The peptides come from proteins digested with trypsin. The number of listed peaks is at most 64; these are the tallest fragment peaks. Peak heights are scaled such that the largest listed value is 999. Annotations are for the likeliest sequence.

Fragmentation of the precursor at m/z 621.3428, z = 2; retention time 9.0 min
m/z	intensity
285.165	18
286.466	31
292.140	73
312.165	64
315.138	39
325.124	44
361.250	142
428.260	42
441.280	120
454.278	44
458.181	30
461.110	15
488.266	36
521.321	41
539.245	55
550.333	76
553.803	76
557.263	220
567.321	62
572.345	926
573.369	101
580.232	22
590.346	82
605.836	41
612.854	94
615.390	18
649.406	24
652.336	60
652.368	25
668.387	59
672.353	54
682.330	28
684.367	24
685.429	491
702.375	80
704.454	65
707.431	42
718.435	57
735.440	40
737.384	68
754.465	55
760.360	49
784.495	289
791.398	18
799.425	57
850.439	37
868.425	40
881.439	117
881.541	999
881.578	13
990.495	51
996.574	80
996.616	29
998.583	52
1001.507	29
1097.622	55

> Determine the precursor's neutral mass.
1240.671 Da, calculated as (m/z − 1.00728) × 2.

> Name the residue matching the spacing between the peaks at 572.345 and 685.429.
Measured gap 113.084 versus residue mass 113.084: a match to leucine or isoleucine (L/I).

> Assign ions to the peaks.
361.250  y3+
572.345  y5+
685.429  y6+
784.495  y7+
881.541  y8+
441.280  y8++
996.574  y9+
1097.622  y10+
458.181  b5+
557.263  b6+
881.439  b9+
668.387  y6-NH3+
539.245  b6-H2O+
652.336  b7-H2O+

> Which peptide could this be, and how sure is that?
- SGTDPVIPNTLK, 0.99

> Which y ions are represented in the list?
y3, y5, y6, y7, y8, y9 and y10.

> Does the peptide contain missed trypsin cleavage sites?
None present.

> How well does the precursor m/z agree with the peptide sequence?
Referenced to the computed m/z of 621.3404, the error is +3.8 ppm.